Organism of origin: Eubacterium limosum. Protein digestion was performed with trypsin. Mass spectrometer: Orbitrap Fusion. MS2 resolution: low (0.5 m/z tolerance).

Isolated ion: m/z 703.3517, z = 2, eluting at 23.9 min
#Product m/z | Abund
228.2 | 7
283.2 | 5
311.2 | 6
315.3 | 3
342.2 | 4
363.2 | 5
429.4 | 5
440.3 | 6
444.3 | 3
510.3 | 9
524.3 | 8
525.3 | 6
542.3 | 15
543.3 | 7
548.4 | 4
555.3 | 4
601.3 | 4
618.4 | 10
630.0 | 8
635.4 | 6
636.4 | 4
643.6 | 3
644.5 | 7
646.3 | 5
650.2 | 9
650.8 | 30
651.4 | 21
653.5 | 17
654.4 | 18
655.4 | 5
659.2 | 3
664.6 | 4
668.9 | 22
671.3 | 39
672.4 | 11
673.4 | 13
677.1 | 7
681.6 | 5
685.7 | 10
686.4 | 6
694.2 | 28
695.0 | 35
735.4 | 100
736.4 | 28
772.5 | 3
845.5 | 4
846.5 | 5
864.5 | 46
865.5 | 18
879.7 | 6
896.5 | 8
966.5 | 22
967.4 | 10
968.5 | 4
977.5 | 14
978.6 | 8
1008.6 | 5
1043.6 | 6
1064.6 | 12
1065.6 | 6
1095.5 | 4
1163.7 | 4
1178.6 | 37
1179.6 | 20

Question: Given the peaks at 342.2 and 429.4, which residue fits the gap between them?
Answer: The gap comes to 87.2. The residue that fits is serine (S), residue mass 87.0.

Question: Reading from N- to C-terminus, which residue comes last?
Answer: It is lysine (K).

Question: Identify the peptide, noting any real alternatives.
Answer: VQNSLEPGAFSEK
ID confidence: confident

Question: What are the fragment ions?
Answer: 735.4 [y7], 864.5 [y8], 671.3 [b6], 1178.6 [y11], 736.4 [y7+i], 694.2 [precursor-H2O^2], 1179.6 [y11+i], 865.5 [y8+i], 653.5 [b6-H2O], 542.3 [b5], 977.5 [y9], 1064.6 [y10], 672.4 [b6+i], 510.3 [y4], 978.6 [y9+i], 524.3 [b5-H2O], 896.5 [b9], 228.2 [b2], 543.3 [b5+i], 1043.6 [b10], 1065.6 [y10+i], 846.5 [y8-H2O], 363.2 [y3], 429.4 [b4], 342.2 [b3]

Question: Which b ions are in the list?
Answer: b2, b3, b4, b5, b6, b9 and b10.

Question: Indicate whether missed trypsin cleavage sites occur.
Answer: None were missed.

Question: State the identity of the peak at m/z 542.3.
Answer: It is b5 at m/z 542.3: the first 5 residues (VQNSL), charge 1+.